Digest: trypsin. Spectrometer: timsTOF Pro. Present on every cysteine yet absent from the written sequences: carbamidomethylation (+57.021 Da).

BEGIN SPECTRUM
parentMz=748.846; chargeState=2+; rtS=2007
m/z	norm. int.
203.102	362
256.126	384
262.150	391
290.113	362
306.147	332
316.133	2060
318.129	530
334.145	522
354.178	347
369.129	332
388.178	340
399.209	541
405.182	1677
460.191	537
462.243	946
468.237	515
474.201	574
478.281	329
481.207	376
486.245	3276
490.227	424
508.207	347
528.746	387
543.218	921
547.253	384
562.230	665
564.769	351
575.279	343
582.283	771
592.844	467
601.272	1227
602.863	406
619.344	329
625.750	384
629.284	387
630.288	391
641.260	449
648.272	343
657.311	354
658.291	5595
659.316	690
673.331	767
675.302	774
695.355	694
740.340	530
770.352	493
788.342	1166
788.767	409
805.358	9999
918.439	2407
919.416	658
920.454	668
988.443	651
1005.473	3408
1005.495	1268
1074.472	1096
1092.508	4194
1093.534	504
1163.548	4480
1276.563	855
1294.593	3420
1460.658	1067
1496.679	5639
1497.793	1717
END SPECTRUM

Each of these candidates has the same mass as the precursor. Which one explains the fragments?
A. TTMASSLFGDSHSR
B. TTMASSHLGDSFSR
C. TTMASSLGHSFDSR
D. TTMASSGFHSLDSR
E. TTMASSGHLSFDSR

The answer is A. Matched b and y ions per candidate: 15 for A, 10 for B, 11 for C, 10 for D and 10 for E.

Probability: 0.99
Peaks accounted for: {"262.15": "y2", "399.21": "y3", "486.25": "y4", "601.27": "y5", "658.29": "y6", "805.36": "y7", "918.44": "y8", "1005.47": "y9", "1092.51": "y10", "1163.55": "y11", "582.28": "y11^2", "1294.59": "y12", "203.10": "b2", "334.15": "b3", "405.18": "b4", "468.24": "y4-H2O", "641.26": "y6-NH3", "788.34": "y7-NH3", "988.44": "y9-NH3", "1276.56": "y12-H2O", "316.13": "b3-H2O", "474.20": "b5-H2O", "306.15": "a3", "740.34": "precursor-NH3^2", "1496.68": "precursor"}